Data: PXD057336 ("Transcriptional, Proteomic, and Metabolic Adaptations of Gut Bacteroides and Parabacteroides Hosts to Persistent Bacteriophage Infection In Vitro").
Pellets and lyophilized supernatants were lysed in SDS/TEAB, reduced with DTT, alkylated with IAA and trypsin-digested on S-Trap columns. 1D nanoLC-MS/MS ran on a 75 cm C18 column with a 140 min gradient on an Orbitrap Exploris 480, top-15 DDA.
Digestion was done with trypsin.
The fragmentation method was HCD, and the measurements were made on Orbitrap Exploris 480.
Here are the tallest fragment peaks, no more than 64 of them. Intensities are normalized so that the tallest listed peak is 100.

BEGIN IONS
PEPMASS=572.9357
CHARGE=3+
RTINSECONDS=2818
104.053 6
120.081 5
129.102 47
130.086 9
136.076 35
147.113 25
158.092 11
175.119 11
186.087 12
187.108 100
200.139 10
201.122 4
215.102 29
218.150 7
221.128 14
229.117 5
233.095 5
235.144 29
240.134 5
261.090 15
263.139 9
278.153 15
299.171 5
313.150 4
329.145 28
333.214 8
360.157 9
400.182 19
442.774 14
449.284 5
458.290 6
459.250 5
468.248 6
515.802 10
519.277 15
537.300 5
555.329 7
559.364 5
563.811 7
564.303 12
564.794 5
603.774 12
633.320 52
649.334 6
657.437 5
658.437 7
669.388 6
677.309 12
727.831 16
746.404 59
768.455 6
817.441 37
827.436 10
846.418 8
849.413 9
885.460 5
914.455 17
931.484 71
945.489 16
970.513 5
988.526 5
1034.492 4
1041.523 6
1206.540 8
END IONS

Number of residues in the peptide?
16 residues.

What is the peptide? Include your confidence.
VYTFGN[+0.9840]GQAEGKADMK
Match confidence: very likely, 95%

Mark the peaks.
y1-H2O 129.10; immonium Y 136.08; a2 235.14; QAE internal 329.15; y1 147.11; y14^2 727.83; y2 278.15; y13^2 677.31; y12^2 603.77; y8 849.41; b2 263.14; y1-NH3 130.09; y12 1206.54; immonium M 104.05; y6 649.33; immonium F 120.08; y10 1034.49